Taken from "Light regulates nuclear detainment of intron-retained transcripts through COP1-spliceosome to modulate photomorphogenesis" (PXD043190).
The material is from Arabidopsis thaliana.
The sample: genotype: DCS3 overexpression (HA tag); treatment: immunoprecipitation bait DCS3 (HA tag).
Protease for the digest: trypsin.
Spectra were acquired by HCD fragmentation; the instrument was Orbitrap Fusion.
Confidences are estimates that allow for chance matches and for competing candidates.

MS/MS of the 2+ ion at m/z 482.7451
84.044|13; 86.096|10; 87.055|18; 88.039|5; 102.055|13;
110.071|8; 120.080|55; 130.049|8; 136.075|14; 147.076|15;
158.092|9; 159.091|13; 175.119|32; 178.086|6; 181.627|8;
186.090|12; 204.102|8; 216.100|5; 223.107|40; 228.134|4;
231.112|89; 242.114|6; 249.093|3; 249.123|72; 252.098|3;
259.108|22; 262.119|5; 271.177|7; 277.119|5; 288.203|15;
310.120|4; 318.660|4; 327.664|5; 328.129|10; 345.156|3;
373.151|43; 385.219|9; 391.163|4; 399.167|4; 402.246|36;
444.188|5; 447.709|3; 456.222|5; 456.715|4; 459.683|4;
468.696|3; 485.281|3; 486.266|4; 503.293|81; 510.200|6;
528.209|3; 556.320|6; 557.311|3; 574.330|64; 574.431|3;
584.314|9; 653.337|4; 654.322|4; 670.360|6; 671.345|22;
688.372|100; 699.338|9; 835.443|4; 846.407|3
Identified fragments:
mz,ion
175.12,y1 +R
288.20,y2 +I
402.25,y3 +N
503.29,y4 +T
574.33,y5 +A
688.37,y6 +N
835.44,y7 +F
277.12,b2 +EF
391.16,b3 +N
158.09,y1-NH3
271.18,y2-NH3
385.22,y3-NH3
485.28,y4-H2O
486.27,y4-NH3
556.32,y5-H2O
670.36,y6-H2O
671.35,y6-NH3
259.11,b2-H2O
373.15,b3-H2O
444.19,b4-H2O
102.06,a1
249.12,a2
216.10,int. TN
228.13,int. NI
262.12,int. FN
84.04,immonium E-H2O
86.10,immonium L/I
87.06,immonium N
120.08,immonium F
Candidate: EFNATNIR 99%
Calculated monoisotopic mass: 963.4774 Da; Precursor mass error: -1.8 ppm; Intensity explained: 67%; Backbone bonds with an ion: 7 of 7; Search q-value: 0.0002; Neutral mass: 963.476 Da